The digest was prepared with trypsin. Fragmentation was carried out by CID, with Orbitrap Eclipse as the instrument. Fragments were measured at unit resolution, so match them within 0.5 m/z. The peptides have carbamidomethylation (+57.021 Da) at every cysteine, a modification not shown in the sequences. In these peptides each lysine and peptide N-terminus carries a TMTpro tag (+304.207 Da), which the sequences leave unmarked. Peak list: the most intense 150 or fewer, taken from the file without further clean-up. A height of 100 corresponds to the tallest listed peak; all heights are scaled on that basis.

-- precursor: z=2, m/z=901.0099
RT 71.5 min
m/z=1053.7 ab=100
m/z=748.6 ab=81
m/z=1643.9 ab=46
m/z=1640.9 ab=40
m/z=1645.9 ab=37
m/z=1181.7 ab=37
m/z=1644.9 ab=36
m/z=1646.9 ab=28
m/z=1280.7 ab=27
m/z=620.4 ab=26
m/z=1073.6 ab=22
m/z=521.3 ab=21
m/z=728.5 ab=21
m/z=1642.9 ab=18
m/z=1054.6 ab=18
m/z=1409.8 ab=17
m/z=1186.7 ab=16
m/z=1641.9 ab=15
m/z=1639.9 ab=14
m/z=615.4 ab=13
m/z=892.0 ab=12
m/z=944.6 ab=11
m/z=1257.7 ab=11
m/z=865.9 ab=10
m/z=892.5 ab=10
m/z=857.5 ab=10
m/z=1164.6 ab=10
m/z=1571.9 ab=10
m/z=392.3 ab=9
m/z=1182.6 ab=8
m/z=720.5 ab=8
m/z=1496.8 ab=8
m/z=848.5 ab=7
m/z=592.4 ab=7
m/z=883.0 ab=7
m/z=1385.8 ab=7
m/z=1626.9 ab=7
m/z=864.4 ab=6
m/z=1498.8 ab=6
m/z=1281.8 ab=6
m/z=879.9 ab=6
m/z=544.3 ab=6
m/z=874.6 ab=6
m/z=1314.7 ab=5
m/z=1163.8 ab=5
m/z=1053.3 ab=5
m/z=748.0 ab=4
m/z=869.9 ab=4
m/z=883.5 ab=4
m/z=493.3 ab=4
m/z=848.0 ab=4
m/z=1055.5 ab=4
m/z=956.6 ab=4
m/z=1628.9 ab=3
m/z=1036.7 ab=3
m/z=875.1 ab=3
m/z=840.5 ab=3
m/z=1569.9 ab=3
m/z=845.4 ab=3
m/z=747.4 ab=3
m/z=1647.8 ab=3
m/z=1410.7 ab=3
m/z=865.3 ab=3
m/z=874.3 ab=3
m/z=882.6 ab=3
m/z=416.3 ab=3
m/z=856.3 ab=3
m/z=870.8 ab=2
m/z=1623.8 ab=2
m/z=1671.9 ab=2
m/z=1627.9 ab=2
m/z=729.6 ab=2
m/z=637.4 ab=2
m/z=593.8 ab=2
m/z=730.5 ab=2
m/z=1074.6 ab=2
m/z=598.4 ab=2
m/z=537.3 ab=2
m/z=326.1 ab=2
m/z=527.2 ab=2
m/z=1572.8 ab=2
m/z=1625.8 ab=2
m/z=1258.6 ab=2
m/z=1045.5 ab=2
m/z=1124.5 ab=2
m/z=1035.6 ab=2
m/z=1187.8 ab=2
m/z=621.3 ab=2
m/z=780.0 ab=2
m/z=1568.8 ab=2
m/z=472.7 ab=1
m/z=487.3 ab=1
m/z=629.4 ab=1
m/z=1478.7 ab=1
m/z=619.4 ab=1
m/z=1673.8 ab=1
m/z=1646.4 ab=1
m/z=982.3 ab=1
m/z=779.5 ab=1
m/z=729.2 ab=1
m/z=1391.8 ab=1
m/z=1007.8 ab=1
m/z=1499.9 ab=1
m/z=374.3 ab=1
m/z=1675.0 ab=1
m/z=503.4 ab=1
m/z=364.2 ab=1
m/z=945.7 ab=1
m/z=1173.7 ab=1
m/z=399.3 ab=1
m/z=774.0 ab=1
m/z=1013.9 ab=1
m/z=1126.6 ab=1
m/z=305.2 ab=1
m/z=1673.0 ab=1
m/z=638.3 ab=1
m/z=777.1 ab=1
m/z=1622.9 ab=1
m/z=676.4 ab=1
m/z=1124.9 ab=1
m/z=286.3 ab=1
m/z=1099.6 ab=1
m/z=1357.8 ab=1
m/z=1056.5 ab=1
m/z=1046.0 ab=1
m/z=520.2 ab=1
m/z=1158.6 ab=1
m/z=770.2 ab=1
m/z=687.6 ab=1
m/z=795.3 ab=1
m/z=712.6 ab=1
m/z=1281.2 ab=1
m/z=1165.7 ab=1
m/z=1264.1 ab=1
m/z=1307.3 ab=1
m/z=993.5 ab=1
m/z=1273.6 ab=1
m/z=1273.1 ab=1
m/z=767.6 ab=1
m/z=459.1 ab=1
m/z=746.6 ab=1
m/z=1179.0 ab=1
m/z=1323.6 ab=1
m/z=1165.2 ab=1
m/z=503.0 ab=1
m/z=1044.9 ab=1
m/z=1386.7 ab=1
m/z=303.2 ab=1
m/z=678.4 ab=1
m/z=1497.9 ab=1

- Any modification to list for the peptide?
  No, none to report.

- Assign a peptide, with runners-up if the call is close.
  SEVQPVEIAGALQR, very strong

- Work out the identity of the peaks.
  416.3 -> y_3; 544.3 -> y_5; 615.4 -> y_6; 728.5 -> y_7; 857.5 -> y_8; 956.6 -> y_9; 1053.7 -> y_10; 1181.7 -> y_11; 1280.7 -> y_12; 1409.8 -> y_13; 392.3 -> b_1; 521.3 -> b_2; 620.4 -> b_3; 748.6 -> b_4; 845.4 -> b_5; 944.6 -> b_6; 1073.6 -> b_7; 1186.7 -> b_8; 1257.7 -> b_9; 1314.7 -> b_10; 1385.8 -> b_11; 1498.8 -> b_12; 1626.9 -> b_13; 598.4 -> y_6-NH3; 840.5 -> y_8-NH3; 1036.7 -> y_10-NH3; 1163.8 -> y_11-H2O; 1164.6 -> y_11-NH3; 493.3 -> a_2; 592.4 -> a_3; 720.5 -> a_4; 892.0 -> prec-H2O^2+; 621.3 -> b_3 13C; 945.7 -> b_6 13C; 1054.6 -> y_10 13C; 1074.6 -> b_7 13C; 1182.6 -> y_11 13C; 1187.8 -> b_8 13C; 1258.6 -> b_9 13C; 1386.7 -> b_11 13C; 1410.7 -> y_13 13C; 1499.9 -> b_12 13C; 1627.9 -> b_13 13C

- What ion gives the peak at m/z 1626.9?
  The m/z 1626.9 peak is b_13, meaning the first 13 residues (SEVQPVEIAGALQ), charge 1+.

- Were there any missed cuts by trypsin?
  The peptide contains none.